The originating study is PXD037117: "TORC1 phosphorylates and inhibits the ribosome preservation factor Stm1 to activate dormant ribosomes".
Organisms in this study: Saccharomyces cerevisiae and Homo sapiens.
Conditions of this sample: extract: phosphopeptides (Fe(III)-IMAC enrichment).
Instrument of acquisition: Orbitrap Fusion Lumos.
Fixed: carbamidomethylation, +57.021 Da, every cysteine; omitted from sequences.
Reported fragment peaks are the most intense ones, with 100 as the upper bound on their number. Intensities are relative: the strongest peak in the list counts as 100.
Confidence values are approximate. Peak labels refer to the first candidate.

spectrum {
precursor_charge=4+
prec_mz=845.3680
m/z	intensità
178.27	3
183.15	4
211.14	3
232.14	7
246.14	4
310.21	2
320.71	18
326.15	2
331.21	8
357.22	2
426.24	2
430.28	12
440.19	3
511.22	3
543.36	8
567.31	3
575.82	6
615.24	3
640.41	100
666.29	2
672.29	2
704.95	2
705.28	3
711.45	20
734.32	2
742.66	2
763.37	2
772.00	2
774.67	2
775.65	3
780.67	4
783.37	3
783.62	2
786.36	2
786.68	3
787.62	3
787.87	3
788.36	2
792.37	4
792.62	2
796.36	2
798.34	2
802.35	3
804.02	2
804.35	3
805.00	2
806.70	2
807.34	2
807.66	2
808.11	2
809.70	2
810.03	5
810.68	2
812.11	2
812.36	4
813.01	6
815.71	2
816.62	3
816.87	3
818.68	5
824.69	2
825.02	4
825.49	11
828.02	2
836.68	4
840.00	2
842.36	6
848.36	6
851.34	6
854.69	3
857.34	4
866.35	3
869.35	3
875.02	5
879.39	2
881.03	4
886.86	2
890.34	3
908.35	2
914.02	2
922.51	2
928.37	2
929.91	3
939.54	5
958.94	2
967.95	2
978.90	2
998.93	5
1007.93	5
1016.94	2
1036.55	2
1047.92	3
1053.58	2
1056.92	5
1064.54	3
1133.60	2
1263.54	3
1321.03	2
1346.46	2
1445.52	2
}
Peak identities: 640.41 y6 | 711.45 y7 | 320.71 y6(2+) | 430.28 y4 | 825.49 y8 | 331.21 y3 | 543.36 y5 | 232.14 y2 | 851.34 b13(2+) | 575.82 y11(2+) | 939.54 y9 | 183.15 int. PI-28 | 567.31 y11-17(2+) | 211.14 int. PI | 440.19 int. PNNN | 511.22 int. PNNNA | 802.35 b13-98(2+) | 886.86 b14(2+) | 1053.58 y10 | 426.24 b4-98 | 326.15 int. PNN | 1133.60 y11-17 | 310.21 int. PIV | 1036.55 y10-17 | 357.22 b3 | 1321.03 b23-98(2+) | 928.37 b15-98(2+) | 978.90 b16-98(2+) | 922.51 y9-17
Suggested sequence: SRIS[+79.9663]ATRS[+79.9663]HQS[+79.9663]LHAT[+79.9663]TSSPNNNAPIVVGR
ID confidence: 15%
Competing matches: SRIS[+79.9663]ATRS[+79.9663]HQS[+79.9663]LHATTSS[+79.9663]PNNNAPIVVGR, probability 10%; SRIS[+79.9663]ATRS[+79.9663]HQS[+79.9663]LHATT[+79.9663]SSPNNNAPIVVGR, probability 5%; S[+79.9663]RISATRS[+79.9663]HQS[+79.9663]LHATTSS[+79.9663]PNNNAPIVVGR, probability 5%